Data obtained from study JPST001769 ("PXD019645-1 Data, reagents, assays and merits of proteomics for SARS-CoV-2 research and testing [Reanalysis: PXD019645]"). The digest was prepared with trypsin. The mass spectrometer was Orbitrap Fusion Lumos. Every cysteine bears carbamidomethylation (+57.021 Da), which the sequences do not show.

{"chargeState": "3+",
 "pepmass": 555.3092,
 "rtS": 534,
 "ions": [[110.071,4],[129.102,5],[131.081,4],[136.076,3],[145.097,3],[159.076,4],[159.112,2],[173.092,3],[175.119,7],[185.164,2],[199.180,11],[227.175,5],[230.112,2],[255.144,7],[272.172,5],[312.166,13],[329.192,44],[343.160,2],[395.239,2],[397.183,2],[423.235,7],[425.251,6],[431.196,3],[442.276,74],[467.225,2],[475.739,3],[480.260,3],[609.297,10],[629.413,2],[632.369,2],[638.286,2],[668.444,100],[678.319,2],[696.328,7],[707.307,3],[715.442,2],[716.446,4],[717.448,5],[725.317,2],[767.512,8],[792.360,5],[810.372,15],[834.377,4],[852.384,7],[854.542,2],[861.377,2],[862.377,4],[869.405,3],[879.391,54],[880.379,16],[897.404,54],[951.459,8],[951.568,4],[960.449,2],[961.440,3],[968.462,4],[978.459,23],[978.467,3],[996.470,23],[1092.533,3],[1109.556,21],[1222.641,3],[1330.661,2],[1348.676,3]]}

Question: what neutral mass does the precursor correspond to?
Multiplying (m/z − 1.00728) by 3 gives a neutral mass of 1662.906 Da.

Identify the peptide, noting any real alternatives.
1) TALHGESNSVLIIGPR - very strong

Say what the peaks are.
* 175.119 = y1
* 272.172 = y2
* 329.192 = y3
* 442.276 = y4
* 668.444 = y6
* 767.512 = y7
* 854.542 = y8
* 173.092 = b2
* 423.235 = b4
* 480.260 = b5
* 609.297 = b6
* 696.328 = b7
* 810.372 = b8
* 897.404 = b9
* 996.470 = b10
* 1109.556 = b11
* 1222.641 = b12
* 255.144 = y2-NH3
* 312.166 = y3-NH3
* 425.251 = y4-NH3
* 951.568 = y9-NH3
* 678.319 = b7-H2O
* 792.360 = b8-H2O
* 879.391 = b9-H2O
* 880.379 = b9-NH3
* 978.467 = b10-H2O
* 1092.533 = b11-NH3
* 145.097 = a2
* 395.239 = a4
* 869.405 = a9
* 199.180 = internal LI-CO
* 227.175 = internal LI
* 110.071 = imm(H)

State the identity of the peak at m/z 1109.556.
Peak at m/z 1109.556, assigned b11: the first 11 residues (TALHGESNSVL), charge 1+.